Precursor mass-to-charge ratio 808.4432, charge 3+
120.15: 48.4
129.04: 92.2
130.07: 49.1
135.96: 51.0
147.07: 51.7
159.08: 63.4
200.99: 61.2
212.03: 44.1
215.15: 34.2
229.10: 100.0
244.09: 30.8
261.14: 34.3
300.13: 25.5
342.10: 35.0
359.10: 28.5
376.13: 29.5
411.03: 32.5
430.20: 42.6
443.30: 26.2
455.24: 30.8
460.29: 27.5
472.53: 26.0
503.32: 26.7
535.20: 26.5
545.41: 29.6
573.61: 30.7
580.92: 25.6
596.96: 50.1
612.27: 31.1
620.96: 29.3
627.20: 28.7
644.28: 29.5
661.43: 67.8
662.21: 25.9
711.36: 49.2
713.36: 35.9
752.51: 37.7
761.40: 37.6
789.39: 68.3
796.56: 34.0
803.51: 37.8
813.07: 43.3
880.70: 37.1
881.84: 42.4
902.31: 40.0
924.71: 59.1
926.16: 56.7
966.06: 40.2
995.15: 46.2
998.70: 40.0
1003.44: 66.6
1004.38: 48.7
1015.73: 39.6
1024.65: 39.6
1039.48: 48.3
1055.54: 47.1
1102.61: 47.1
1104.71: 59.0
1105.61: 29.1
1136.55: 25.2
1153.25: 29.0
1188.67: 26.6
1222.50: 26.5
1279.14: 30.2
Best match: no reliable match

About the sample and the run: Protein cleavage by trypsin. Mass spectrometer Orbitrap Fusion, fragmentation HCD. Fragment m/z values are accurate only to about 0.5.